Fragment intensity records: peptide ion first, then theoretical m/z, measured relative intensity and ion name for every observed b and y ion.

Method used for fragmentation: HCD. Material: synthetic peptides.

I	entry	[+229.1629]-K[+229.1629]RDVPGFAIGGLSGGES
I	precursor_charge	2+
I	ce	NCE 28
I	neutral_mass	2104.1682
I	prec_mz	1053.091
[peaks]
587.428=60 [b1]
663.294=160 [y8]
665.406=120 [b8++]
721.948=270 [b9++]
743.529=70 [b2]
750.459=140 [b10++]
776.378=150 [y9]
778.969=200 [b11++]
835.511=400 [b12++]
858.556=860 [b3]
879.027=450 [b13++]
907.538=110 [b14++]
936.049=150 [b15++]
957.625=380 [b4]
1000.570=1000 [b16++]
1148.558=300 [y13]
1247.627=380 [y14]
1258.767=80 [b7]
1442.888=100 [b9]
$$$$

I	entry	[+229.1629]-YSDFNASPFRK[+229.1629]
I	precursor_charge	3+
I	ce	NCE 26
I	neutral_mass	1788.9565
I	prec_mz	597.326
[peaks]
376.276=80 [y1]
388.753=50 [y4++]
393.234=80 [b1]
467.787=30 [y6++]
595.292=470 [b3]
598.343=1000 [y8++]
655.856=30 [y9++]
699.372=190 [y10++]
707.851=50 [b10++]
742.361=70 [b4]
776.498=20 [y4]
856.404=90 [b5]
927.441=70 [b6]
1014.473=110 [b7]
$$$$

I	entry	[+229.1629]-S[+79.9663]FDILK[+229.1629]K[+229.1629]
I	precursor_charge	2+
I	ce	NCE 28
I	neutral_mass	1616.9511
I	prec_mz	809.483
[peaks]
376.276=780 [y1]
397.169=390 [b1]
480.355=1000 [y4++]
537.868=120 [y5++]
611.402=600 [y6++]
621.849=120 [b6++]
659.264=470 [b3]
733.534=420 [y2]
772.348=190 [b4]
846.618=340 [y3]
885.432=70 [b5]
959.702=750 [y4]
1074.729=150 [y5]
1221.797=260 [y6]
$$$$

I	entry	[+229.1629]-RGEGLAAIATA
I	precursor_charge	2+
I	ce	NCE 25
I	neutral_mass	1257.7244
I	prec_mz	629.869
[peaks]
191.103=10 [y2]
442.761=20 [b7++]
499.303=40 [b8++]
534.822=60 [b9++]
585.346=40 [b10++]
630.382=1000 [y7]
$$$$

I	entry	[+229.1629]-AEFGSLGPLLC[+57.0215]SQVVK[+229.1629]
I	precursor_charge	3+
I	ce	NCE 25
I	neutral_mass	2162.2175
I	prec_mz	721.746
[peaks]
376.276=380 [y1]
395.255=10 [y5++]
430.250=30 [b2]
475.271=60 [y6++]
475.344=710 [y2]
531.813=20 [y7++]
574.413=270 [y3]
577.318=20 [b3]
634.340=30 [b4]
636.881=70 [y9++]
665.392=30 [y10++]
702.471=120 [y4]
721.934=1000 [y11++]
789.503=250 [y5]
834.456=160 [b6]
891.477=290 [b7]
949.534=270 [y6]
1062.618=60 [y7]
1101.614=200 [b9]
1214.698=190 [b10]
1374.729=40 [b11]
1461.761=20 [b12]
$$$$

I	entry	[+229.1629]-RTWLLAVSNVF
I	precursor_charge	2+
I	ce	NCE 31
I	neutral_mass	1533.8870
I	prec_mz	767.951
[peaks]
166.086=30 [y1]
265.155=70 [y2]
386.271=10 [b1]
450.287=40 [b5++]
466.230=10 [y4]
485.805=140 [b6++]
535.340=180 [b7++]
578.856=220 [b8++]
635.877=1000 [b9++]
673.398=10 [b3]
685.411=570 [b10++]
786.482=30 [b4]
899.566=40 [b5]
970.604=70 [b6]
1069.672=70 [b7]
1156.704=40 [b8]
1270.747=100 [b9]
$$$$

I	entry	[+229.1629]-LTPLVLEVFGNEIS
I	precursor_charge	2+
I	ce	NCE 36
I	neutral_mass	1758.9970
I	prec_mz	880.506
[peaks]
106.050=20 [y1]
219.134=20 [y2]
343.254=90 [b1]
444.302=280 [b2]
654.439=400 [b4]
666.309=10 [y6]
753.507=1000 [b5]
866.591=320 [b6]
995.634=790 [b7]
1094.702=370 [b8]
1241.771=90 [b9]
1298.792=40 [b10]
1412.835=10 [b11]
1541.878=10 [b12]
$$$$

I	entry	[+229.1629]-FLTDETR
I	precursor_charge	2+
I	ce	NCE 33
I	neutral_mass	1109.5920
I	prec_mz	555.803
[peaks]
175.119=540 [y1]
276.167=1000 [y2]
377.239=170 [b1]
405.209=410 [y3]
490.323=130 [b2]
520.236=20 [y4]
591.370=90 [b3]
621.284=50 [y5]
706.397=500 [b4]
734.368=90 [y6]
835.440=480 [b5]
936.488=200 [b6]
$$$$